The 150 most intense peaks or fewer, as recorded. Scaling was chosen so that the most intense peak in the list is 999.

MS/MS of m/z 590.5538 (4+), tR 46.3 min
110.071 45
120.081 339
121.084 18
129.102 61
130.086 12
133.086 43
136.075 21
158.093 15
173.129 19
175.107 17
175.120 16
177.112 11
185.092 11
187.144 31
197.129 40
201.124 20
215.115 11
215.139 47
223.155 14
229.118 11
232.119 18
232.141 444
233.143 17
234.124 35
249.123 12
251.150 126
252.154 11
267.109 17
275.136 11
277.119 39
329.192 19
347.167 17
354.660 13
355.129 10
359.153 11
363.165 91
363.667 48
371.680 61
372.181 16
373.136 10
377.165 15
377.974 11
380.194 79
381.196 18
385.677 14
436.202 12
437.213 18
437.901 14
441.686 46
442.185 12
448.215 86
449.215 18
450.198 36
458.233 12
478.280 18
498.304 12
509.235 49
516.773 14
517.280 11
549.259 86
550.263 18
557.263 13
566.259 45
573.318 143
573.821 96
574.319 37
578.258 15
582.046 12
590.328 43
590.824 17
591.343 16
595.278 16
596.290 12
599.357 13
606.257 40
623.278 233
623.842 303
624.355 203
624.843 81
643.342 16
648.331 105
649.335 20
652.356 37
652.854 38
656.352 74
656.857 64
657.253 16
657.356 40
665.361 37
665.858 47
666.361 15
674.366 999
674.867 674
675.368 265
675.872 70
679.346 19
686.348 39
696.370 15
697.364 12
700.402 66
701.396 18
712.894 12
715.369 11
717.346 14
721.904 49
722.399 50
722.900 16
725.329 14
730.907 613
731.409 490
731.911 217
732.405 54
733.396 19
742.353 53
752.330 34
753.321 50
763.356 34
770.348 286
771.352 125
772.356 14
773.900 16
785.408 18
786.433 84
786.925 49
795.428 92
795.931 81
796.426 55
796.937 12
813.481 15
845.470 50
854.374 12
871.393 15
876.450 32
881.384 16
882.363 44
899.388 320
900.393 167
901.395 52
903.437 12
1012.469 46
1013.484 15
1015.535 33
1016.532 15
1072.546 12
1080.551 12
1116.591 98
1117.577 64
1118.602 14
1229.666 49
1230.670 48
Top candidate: LHEENFEITTLRIDVTTDGR
Certainty: 0.99
Mods: none
Elemental formula: C101H163N29O36
Calculated monoisotopic mass: 2358.1816 Da
Mass error: +1.9 ppm
Intensity explained: 78%
Cleavages seen: 18 of 19
Protein: CCA tRNA nucleotidyltransferase 1, mitochondrial (TRNT1, Q96Q11)
Protein's organism: Homo sapiens
Measured neutral mass: 2358.186 Da
Residues the ladder does not order: L1-H2
Peak assignments: H immonium (110.071); F immonium (120.081); F immonium isotope (121.084); y1-NH3 (158.093); int. VT-CO (173.129); y1 (175.120); int. IT-CO (187.144); int. IT-H2O (197.129); int. VT (201.124); y2-NH3 (215.115); int. IT (215.139); a2 (223.155); int. ID (229.118); y2 (232.141); y2 isotope (233.143); int. FE-CO (249.123); b2 (251.150); b2 isotope (252.154); int. HE (267.109); y5 2+ (275.136); int. FE (277.119); y3 (347.167); int. EEN (373.136); b6-NH3 2+ (377.165); b3 (380.194); b3 isotope (381.196); b6 2+ (385.677); b7-NH3 2+ (441.686); b7-NH3 2+ isotope (442.185); y4 (448.215); y4 isotope (449.215); b7 2+ (450.198); int. LRID (498.304); b4 (509.235); y9 2+ (516.773); y5 (549.259); y5 isotope (550.263); b9 2+ (557.263); y10 2+ (573.318); y10 2+ isotope (573.821); y10 2+ 2nd isotope (574.319); b5-NH3 (606.257); b5 (623.278); y11 2+ (623.842); y6 (648.331); y6 isotope (649.335); y12-H2O 2+ (665.361); y12-NH3 2+ (665.858); y12-NH3 2+ isotope (666.361); y12 2+ (674.366); y12 2+ isotope (674.867); y12 2+ 2nd isotope (675.368); y12 2+ 3rd isotope (675.872); y13-H2O 2+ (721.904); y13-NH3 2+ (722.399); y13-NH3 2+ isotope (722.900); y13 2+ (730.907); y13 2+ isotope (731.409); y13 2+ 2nd isotope (731.911); a6 (742.353); b6-H2O (752.330); b6-NH3 (753.321); y7 (763.356); b6 (770.348); b6 isotope (771.352); b6 2nd isotope (772.356); y14 2+ (795.428); y14 2+ isotope (795.931); y14 2+ 2nd isotope (796.426); a7 (871.393); y8 (876.450); b7-H2O (881.384); b7-NH3 (882.363); b7 (899.388); b7 isotope (900.393); b7 2nd isotope (901.395); b8 (1012.469)

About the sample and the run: The sample was sourced from Homo sapiens. Cleaved with trypsin. The technique used to fragment the peptides was HCD.